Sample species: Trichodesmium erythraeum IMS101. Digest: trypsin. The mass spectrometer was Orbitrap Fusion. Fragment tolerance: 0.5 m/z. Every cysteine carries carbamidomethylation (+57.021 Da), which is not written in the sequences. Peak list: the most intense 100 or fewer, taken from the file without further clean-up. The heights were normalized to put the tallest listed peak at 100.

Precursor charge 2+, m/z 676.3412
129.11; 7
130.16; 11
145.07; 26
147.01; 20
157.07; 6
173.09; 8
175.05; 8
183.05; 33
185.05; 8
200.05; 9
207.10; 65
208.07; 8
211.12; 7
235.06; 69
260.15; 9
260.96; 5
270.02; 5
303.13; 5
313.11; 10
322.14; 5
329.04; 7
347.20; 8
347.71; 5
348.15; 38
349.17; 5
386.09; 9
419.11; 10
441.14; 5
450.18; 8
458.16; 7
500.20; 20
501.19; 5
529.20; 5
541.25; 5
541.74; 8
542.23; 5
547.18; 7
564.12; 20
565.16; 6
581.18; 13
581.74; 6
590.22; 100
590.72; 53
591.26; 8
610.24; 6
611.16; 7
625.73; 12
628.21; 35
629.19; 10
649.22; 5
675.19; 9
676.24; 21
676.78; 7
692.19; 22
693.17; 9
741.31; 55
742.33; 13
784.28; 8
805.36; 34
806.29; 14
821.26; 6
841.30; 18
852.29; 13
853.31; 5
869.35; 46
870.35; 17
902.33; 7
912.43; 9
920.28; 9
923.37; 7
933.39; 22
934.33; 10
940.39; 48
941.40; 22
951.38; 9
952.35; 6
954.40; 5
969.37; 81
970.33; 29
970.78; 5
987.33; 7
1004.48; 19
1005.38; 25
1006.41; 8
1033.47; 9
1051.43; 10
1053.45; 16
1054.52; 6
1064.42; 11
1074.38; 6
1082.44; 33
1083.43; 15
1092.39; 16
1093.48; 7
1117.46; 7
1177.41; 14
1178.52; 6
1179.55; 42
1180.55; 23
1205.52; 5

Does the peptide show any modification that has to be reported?
Yes. The peptide carries the following: oxidation on M10.

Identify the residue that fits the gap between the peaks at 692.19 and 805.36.
That is a gap of 113.17, so it matches leucine or isoleucine (L/I) (residue mass 113.08).

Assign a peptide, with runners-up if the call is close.
SFLAQLQNQM[+15.9949]R (99%)

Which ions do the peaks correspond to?
175.05 -> y_1, 322.14 -> y_2, 450.18 -> y_3, 564.12 -> y_4, 692.19 -> y_5, 805.36 -> y_6, 933.39 -> y_7, 1004.48 -> y_8, 1117.46 -> y_9, 235.06 -> b_2, 348.15 -> b_3, 419.11 -> b_4, 902.33 -> b_8, 1177.41 -> b_10, 157.07 -> y_1-18, 987.33 -> y_8-17, 529.20 -> b_5-18, 207.10 -> a_2, 565.16 -> y_4+i, 693.17 -> y_5+i, 806.29 -> y_6+i, 934.33 -> y_7+i, 1178.52 -> b_10+i